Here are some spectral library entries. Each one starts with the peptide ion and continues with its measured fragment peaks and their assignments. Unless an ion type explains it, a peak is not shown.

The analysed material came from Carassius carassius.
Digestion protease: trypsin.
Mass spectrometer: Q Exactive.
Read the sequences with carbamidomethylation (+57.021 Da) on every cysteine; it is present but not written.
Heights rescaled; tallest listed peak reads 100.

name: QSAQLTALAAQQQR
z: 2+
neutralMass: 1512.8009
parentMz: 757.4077
m/z|Relative|assignment
175.1192|9|y_1
198.0881|7|b_2-H2O
200.1029|8|int(AQ)
269.1251|6|b_3-H2O
398.1647|9|b_4-NH3
559.2916|10|y_4
630.3278|20|y_5
701.3693|71|y_6
748.4026|75|prec-H2O²⁺
814.4530|63|y_7
885.4822|53|y_8
986.5331|100|y_9
1099.6217|24|y_10
Conf.: 99%